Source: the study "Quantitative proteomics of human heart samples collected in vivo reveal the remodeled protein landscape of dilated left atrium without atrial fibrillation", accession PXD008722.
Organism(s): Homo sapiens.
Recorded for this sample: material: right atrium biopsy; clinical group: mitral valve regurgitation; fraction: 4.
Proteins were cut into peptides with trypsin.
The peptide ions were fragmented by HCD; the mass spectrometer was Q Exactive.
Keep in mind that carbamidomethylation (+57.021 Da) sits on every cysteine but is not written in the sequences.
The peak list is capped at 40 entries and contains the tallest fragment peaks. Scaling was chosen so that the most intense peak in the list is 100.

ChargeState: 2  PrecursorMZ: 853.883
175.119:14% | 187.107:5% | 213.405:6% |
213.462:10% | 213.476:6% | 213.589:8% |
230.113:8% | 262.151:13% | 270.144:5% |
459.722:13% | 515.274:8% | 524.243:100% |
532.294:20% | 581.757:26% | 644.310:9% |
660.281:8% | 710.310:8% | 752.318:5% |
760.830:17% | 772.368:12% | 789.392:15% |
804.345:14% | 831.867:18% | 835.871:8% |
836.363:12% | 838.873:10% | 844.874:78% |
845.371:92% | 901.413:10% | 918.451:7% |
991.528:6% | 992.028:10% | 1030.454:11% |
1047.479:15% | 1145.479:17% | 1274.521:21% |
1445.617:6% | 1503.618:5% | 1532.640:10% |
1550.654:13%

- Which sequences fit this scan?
  VSTQEDEEQENRSR
P(correct): 0.99

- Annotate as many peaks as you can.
  - 175.119: y1 +R
- 262.151: y2 +S
- 532.294: y4 +NR
- 789.392: y6 +QE
- 459.722: y7++ +E
- 1047.479: y8 +E
- 524.243: y8++
- 581.757: y9++ +D
- 710.310: y11++ +QE
- 760.830: y12++ +T
- 804.345: y13++ +S
- 187.107: b2 +VS
- 660.281: b6
- 1445.617: b12
- 1532.640: b13 +S
- 644.310: y5-NH3
- 772.368: y6-NH3
- 901.413: y7-NH3
- 1030.454: y8-NH3
- 1145.479: y9-NH3
- 1274.521: y10-NH3
- 1503.618: y12-NH3
- 752.318: y12-NH3++
- 270.144: b3-H2O
- 844.874: p-H2O++
- 845.371: p-NH3++
- 230.113: int(TQ)

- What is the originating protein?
  Myomesin-2 (MYOM2, P54296), residues 75 to 88.

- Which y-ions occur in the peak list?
  y1, y2, y4, y6, y7, y8, y9, y11, y12 and y13.